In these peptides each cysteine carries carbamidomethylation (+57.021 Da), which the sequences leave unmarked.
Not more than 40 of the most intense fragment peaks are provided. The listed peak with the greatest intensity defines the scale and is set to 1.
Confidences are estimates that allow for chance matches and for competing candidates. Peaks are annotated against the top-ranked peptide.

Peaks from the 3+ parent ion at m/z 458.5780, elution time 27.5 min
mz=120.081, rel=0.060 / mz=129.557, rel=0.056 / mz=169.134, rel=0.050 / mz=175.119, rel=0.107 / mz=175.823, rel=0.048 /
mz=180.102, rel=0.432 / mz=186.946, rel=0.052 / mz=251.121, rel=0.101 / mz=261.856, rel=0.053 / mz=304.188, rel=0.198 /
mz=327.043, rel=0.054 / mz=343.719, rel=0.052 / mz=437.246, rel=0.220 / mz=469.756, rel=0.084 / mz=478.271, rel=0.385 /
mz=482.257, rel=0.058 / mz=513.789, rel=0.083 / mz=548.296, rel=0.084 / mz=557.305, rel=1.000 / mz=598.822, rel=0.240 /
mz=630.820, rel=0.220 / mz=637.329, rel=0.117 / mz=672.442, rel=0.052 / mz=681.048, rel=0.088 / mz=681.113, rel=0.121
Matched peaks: 175.12: y1, 343.72: y5++, 478.27: y8++, 513.79: y9++, 557.31: y10++, 630.82: y11++, 469.76: y8-NH3++, 548.30: y10-H2O++, 598.82: y11-CH4SO++, 437.25: precursor-CH4SO+++
ID: LM[Oxidation]SAPGDRELLR, confident
Precursor error: -0.8 ppm | Intensity explained: 62% | Backbone bonds with an ion: 6 of 11 | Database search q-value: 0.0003 | Neutral mass: 1372.712 Da

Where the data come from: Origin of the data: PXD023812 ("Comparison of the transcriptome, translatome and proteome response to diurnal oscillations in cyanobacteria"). Sample species: Synechocystis sp. PCC 6803 substr. GT-I. Sample conditions: strain: PCC 6803 substrain GT-I; material: cells; medium: BG-11; setting: turbidostat photobioreactor, artificial day-night light regime, 7% CO2. Protein cleavage by trypsin. Acquisition: HCD on Q Exactive HF.